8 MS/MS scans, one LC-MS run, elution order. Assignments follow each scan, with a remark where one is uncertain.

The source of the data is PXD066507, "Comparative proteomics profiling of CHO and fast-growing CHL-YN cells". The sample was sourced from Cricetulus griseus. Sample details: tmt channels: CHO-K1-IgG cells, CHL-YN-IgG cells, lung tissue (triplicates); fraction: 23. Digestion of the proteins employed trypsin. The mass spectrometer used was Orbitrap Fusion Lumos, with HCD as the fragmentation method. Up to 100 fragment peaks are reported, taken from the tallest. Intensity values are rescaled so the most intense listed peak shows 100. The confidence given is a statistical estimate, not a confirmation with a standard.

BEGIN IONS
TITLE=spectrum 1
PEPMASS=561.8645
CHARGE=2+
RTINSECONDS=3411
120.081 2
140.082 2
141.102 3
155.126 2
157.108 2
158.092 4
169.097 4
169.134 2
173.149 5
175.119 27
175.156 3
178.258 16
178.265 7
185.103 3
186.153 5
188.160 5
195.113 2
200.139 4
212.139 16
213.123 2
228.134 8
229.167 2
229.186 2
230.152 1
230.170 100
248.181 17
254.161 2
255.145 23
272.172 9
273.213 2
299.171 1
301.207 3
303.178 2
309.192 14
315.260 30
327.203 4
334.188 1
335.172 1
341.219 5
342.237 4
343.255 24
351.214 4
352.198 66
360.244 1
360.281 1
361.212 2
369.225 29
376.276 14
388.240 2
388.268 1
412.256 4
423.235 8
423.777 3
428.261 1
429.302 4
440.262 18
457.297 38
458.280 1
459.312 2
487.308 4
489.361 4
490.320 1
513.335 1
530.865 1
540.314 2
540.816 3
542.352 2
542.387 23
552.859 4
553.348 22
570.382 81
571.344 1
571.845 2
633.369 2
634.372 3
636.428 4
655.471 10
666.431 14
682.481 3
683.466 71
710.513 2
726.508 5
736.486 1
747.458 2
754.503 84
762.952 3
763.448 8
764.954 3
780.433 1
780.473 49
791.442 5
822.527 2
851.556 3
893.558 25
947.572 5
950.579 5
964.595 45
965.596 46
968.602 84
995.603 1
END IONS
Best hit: (tmt)-INLIAPPR
Est. probability: 99%
Modified residues: a TMT 6/10/11-plex tag on the N-terminus
Bond coverage: 7 of 7
Source protein: Eukaryotic translation initiation factor 2 subunit 1 (Eif2s1, G3H1M4)
Order not fixed by the main ion series: none
Identified fragments: 141.102 int(AP-CO), 157.108 y1-H2O, 158.092 y1-NH3, 169.097 int(AP), 175.119 y1, 195.113 int(PP), 200.139 int(NL-CO), 228.134 int(NL), 230.170 whole tag, 254.161 y2-H2O, 255.145 y2-NH3, 272.172 y2, 315.260 a1, 341.219 int(NLI), 343.255 b1, 351.214 y3-H2O, 352.198 y3-NH3, 369.225 y3, 412.256 int(NLIA), 423.235 y4-NH3, 429.302 a2, 440.262 y4, 457.297 b2, 542.387 a3, 552.859 precursor-H2O++, 553.348 y5, 570.382 b3, 655.471 a4, 666.431 y6, 683.466 b4, 726.508 a5, 736.486 b5-H2O, 754.503 b5, 763.448 y7-NH3, 780.473 y7, 851.556 b6

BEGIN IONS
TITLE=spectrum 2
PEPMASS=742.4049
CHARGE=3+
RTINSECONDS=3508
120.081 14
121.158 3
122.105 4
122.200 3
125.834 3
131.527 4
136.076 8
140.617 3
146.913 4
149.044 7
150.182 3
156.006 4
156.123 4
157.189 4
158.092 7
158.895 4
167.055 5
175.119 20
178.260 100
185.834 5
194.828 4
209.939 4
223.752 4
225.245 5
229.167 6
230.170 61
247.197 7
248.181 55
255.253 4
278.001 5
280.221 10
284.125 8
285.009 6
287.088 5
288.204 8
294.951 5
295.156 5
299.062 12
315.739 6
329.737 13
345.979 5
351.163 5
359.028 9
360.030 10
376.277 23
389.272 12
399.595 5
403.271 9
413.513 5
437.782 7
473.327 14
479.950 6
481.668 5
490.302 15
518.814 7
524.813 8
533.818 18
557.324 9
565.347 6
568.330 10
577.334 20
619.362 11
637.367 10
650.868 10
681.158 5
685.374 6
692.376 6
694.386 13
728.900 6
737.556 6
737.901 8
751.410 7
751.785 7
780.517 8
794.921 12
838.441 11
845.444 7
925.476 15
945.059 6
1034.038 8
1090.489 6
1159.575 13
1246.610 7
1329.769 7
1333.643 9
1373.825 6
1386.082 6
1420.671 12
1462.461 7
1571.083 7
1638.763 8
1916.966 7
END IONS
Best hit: (tmt)-K(tmt)AFSSSSFSSNTFLTR
Est. probability: 99%
Modified residues: a TMT 6/10/11-plex tag on the N-terminus and a TMT 6/10/11-plex tag on K1
Bond coverage: 13 of 15
Source protein: Ran GTPase-activating protein 1 (Rangap1, A0A9J7FLS2)
Order not fixed by the main ion series: F13-T15
Identified fragments: 120.081 imm. F, 158.092 y1-NH3, 175.119 y1, 230.170 whole tag, 329.737 b2++, 403.271 b3++, 437.782 b4-H2O++, 490.302 b5++, 524.813 b6-H2O++, 533.818 b6++, 568.330 b7-H2O++, 577.334 b7++, 619.362 y5-H2O, 637.367 y5, 650.868 b8++, 685.374 b9-H2O++, 694.386 b9++, 728.900 b10-H2O++, 737.901 b10++, 751.410 y6, 794.921 b11++, 838.441 y7, 845.444 b12++, 925.476 y8, 1159.575 y10, 1246.610 y11, 1333.643 y12, 1420.671 y13, 1638.763 y15

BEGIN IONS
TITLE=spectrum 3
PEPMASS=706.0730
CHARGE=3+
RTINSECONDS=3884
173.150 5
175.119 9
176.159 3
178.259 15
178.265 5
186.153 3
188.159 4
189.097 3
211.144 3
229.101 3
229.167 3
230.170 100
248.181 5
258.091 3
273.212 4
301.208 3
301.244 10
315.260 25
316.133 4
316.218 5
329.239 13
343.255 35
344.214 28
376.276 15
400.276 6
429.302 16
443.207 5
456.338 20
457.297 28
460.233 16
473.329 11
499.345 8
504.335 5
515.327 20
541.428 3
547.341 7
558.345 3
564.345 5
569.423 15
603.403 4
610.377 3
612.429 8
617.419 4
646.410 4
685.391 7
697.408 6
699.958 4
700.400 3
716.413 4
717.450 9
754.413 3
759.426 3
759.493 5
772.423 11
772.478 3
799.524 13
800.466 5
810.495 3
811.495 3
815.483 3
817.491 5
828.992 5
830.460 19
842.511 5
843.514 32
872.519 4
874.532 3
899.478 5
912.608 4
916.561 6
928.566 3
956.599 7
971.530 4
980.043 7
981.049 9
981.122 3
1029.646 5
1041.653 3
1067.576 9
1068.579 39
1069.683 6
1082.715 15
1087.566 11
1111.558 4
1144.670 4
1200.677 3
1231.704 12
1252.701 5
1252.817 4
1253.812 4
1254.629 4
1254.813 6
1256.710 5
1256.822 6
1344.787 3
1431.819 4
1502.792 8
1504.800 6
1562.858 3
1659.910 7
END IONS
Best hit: (tmt)-NIPMSISDIVK(tmt)PGMR
Est. probability: 99%
Modified residues: a TMT 6/10/11-plex tag on the N-terminus and a TMT 6/10/11-plex tag on K11
Bond coverage: 12 of 14
Source protein: DnaJ heat shock protein family (Hsp40) member B4 (Dnajb4, A0A098KXB5)
Order not fixed by the main ion series: P12-M14
Identified fragments: 175.119 y1, 230.170 whole tag, 316.133 int(PMS), 316.218 a1, 344.214 b1, 429.302 a2, 443.207 y4-NH3, 457.297 b2, 460.233 y4, 515.327 y7++, 685.391 b4, 700.400 precursor-NH3+++, 716.413 y11++, 754.413 b5-H2O, 772.423 b5, 800.466 y5-NH3, 817.491 y5, 828.992 b11++, 830.460 y13++, 916.561 y6, 1029.646 y7, 1087.566 b8, 1144.670 y8, 1231.704 y9, 1344.787 y10, 1431.819 y11, 1562.858 y12, 1659.910 y13
Another precursor seems to contribute: (tmt)-GLVLPVGGIK(tmt) (2+, m/z 705.98): 376.276 y1, 400.276 b2, 499.345 b3, 603.403 y4, 612.429 b4, 799.524 y6, 912.608 y7

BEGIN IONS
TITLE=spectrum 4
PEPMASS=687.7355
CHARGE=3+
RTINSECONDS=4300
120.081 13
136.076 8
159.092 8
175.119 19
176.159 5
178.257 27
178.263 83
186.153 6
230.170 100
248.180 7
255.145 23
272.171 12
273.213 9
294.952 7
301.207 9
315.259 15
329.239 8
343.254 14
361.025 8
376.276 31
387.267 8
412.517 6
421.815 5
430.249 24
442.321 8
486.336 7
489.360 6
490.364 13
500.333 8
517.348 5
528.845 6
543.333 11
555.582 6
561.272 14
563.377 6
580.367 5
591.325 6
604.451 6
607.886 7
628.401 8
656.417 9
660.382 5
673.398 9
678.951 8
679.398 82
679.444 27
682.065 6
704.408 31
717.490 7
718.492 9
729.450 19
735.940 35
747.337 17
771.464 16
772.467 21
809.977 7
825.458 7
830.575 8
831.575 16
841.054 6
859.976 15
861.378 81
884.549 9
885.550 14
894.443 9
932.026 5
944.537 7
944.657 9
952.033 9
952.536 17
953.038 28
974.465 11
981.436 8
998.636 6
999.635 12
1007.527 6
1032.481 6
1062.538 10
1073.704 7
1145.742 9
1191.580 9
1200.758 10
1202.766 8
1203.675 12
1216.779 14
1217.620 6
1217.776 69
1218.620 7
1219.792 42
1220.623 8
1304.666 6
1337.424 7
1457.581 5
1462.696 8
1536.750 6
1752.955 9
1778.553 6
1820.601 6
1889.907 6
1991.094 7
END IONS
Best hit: (tmt)-IGK(tmt)LEGWDLFATPR
Est. probability: 99%
Modified residues: a TMT 6/10/11-plex tag on the N-terminus and a TMT 6/10/11-plex tag on K3
Bond coverage: 9 of 13
Order not fixed by the main ion series: G2-K3, W7-D8, F10-T12
Identified fragments: 120.081 imm. F, 159.092 imm. W, 175.119 y1, 230.170 whole tag, 255.145 y2-NH3, 272.171 y2, 315.259 a1, 343.254 b1, 500.333 b5++, 528.845 b6++, 591.325 y5, 679.398 b8++, 682.065 precursor-NH3+++, 704.408 y6, 735.940 b9++, 859.976 y13++, 1062.538 y9, 1191.580 y10, 1304.666 y11

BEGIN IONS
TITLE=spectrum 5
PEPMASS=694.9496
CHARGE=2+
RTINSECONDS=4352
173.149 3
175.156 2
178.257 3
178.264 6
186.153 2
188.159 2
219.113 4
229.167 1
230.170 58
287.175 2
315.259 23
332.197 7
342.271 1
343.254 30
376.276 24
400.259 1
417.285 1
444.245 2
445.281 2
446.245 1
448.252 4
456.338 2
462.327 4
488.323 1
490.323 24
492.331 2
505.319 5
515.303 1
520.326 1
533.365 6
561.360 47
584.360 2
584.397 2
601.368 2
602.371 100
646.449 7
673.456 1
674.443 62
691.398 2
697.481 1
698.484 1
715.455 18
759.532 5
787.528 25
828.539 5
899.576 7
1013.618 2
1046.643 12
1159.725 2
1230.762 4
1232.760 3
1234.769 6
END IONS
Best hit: (tmt)-IFALIPEK(tmt)
Est. probability: 99%
Modified residues: a TMT 6/10/11-plex tag on the N-terminus and a TMT 6/10/11-plex tag on K8
Bond coverage: 7 of 7
Source protein: Small ribosomal subunit protein mS39 (Ptcd3, A0A8C2LV87)
Order not fixed by the main ion series: none
Identified fragments: 219.113 int(FA), 230.170 whole tag, 315.259 a1, 332.197 int(FAL), 343.254 b1, 376.276 y1, 445.281 int(FALI), 462.327 a2, 490.323 b2, 505.319 y2, 533.365 a3, 561.360 b3, 584.360 y3-H2O, 602.371 y3, 646.449 a4, 674.443 b4, 715.455 y4, 759.532 a5, 787.528 b5, 828.539 y5, 899.576 y6, 1013.618 b7, 1046.643 y7

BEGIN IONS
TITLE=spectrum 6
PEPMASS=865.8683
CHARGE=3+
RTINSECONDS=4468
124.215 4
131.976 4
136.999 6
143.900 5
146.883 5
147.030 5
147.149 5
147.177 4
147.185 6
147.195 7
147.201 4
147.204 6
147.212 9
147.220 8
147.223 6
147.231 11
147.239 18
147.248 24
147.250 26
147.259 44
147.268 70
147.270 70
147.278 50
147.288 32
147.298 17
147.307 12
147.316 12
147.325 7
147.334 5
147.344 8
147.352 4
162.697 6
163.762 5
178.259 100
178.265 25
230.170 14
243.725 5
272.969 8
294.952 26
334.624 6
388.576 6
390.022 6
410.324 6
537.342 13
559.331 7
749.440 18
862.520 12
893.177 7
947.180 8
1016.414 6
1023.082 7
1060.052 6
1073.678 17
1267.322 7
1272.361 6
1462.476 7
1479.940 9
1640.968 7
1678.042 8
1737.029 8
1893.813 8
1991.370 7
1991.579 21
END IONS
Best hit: (tmt)-K(tmt)FPLEPLITHVLPFEK(tmt)
Est. probability: 60%
Not ruled out: another sequence or form [40%]
Identified fragments: 230.170 whole tag, 537.342 b5++, 749.440 y4, 862.520 y5, 1073.678 b5, 1479.940 b9-H2O

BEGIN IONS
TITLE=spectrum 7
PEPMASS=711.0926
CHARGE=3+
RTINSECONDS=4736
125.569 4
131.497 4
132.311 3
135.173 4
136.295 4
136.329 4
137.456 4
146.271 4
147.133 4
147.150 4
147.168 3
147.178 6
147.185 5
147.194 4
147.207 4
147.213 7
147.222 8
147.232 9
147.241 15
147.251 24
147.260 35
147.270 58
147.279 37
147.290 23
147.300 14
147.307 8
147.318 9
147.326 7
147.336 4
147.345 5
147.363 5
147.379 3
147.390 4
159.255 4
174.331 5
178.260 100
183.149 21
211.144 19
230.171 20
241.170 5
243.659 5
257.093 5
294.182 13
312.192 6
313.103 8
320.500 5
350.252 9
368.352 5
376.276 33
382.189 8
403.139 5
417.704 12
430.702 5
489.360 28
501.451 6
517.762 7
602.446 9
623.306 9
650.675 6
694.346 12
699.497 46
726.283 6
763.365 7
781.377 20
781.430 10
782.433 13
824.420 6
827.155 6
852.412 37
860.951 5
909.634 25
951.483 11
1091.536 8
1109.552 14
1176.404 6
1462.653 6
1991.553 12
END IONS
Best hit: (tmt)-FMDASAVTGIPLPLIK(tmt)
Est. probability: 99%
Modified residues: a TMT 6/10/11-plex tag on the N-terminus and a TMT 6/10/11-plex tag on K16
Bond coverage: 11 of 15
Order not fixed by the main ion series: F1-D3, T8-G9, P11-L12
Identified fragments: 230.171 whole tag, 350.252 y4++, 376.276 y1, 489.360 y2, 602.446 y3, 623.306 b3, 694.346 b4, 699.497 y4, 763.365 b5-H2O, 781.377 b5, 824.420 a6, 852.412 b6, 909.634 y6, 951.483 b7, 1091.536 b9-H2O, 1109.552 b9

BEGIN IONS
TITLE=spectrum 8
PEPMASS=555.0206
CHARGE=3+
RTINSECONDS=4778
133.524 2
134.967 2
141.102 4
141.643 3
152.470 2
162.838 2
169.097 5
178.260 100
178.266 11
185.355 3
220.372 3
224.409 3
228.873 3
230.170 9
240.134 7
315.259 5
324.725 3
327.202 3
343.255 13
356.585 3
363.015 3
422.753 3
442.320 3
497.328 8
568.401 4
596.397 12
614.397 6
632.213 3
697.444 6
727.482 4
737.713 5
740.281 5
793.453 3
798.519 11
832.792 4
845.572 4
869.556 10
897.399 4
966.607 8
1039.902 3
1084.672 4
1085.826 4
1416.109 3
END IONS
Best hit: (tmt)-IPGVTPAAIVNLLR
Est. probability: 99%
Modified residues: a TMT 6/10/11-plex tag on the N-terminus
Bond coverage: 8 of 13
Order not fixed by the main ion series: P2-G3, V10-R14
Identified fragments: 230.170 whole tag, 240.134 int(PAA), 315.259 a1, 327.202 int(IVN), 343.255 b1, 497.328 b3, 568.401 a4, 596.397 b4, 614.397 y5, 697.444 b5, 727.482 y6, 798.519 y7, 869.556 y8, 966.607 y9